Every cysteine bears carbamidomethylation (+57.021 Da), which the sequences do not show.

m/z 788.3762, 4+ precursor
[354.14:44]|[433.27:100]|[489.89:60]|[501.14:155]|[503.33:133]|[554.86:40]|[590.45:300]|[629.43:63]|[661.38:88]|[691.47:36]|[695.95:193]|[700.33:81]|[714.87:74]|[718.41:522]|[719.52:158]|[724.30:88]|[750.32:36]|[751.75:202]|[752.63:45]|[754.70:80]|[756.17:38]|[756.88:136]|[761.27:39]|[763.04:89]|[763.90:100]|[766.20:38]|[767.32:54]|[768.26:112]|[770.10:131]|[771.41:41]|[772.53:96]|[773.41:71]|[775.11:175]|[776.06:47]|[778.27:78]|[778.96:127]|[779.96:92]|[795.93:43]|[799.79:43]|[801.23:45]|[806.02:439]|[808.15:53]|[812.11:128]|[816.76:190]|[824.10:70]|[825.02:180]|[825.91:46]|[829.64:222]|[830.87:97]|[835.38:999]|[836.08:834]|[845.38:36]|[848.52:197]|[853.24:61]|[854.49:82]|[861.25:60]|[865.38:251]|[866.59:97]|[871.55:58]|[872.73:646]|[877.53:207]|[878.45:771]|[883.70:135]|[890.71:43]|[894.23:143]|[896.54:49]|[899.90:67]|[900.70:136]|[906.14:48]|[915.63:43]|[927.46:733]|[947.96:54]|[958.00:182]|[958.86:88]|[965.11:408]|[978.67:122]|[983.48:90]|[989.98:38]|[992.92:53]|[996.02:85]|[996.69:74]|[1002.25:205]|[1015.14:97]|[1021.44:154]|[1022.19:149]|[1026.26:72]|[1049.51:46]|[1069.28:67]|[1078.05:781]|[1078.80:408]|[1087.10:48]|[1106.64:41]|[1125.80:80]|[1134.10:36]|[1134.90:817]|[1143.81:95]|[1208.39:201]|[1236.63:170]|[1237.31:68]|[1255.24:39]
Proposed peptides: none found
Measured neutral mass: 3149.476 Da

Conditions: The sample material stems from Homo sapiens. Peptides were produced with trypsin as the protease. Spectra were recorded on LTQ Orbitrap using CID fragmentation. MS2 resolution: low (0.5 m/z tolerance).